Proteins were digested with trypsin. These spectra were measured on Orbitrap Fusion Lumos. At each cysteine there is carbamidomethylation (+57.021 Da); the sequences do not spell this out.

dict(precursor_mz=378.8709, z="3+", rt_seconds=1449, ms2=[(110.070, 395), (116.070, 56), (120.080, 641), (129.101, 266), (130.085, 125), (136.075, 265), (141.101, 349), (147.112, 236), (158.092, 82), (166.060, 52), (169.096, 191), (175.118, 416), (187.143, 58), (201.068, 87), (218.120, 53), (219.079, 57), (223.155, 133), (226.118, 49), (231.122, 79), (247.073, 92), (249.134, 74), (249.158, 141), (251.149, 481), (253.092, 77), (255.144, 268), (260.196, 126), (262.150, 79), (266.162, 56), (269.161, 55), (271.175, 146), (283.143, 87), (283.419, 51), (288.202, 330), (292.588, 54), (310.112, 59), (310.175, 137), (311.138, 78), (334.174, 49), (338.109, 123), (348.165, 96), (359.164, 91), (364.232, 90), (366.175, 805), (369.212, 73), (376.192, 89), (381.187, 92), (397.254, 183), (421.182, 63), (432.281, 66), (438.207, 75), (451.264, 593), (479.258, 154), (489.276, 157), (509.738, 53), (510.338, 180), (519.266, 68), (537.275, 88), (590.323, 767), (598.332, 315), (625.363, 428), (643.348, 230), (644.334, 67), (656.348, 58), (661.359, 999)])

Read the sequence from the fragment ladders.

The uncharged mass of the precursor at m/z 378.8709 (3+) is 1133.591 Da.

y ions read from the C-terminal end; the starting point is water plus a proton (19.018):
y1 175.118: +156.100 = R
y2 288.202: +113.084 = L/I
y3 451.264: +163.062 = Y
y4 598.332: +147.068 = F
Remainder from the last y ion to MH+: 536.27 = a stretch of undetermined residues

Reading the b ions from the N-terminus, with a proton (1.007) as the start:
b2 266.162: +265.155 = tentatively H + K, order unknown
b3 381.187: +115.025 = a gap consistent with D
b4 438.207: +57.020 = G
b5 537.275: +99.068 = V

These steps get as far as [gap 265.155][gap 115.025]GVFYLR, leaving the gaps open. L stands for leucine or isoleucine, which have the same mass.

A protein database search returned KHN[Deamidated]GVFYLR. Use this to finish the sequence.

265.155: KH, 265.154 by calculation
115.025: N[Deamidated], 115.027 by calculation
Total: 1133.598 Da calculated, 1133.591 Da from the precursor.

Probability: 98%
Marked peaks: 175.118: y1; 288.202: y2; 451.264: y3; 598.332: y4; 266.162: b2; 381.187: b3; 438.207: b4; 537.275: b5; 158.092: y1-NH3; 271.175: y2-NH3; 249.134: b2-NH3; 421.182: b4-NH3; 519.266: b5-H2O; 310.112: internal-HN[Deamidated]G; 110.070: immonium H; 120.080: immonium F; 136.075: immonium Y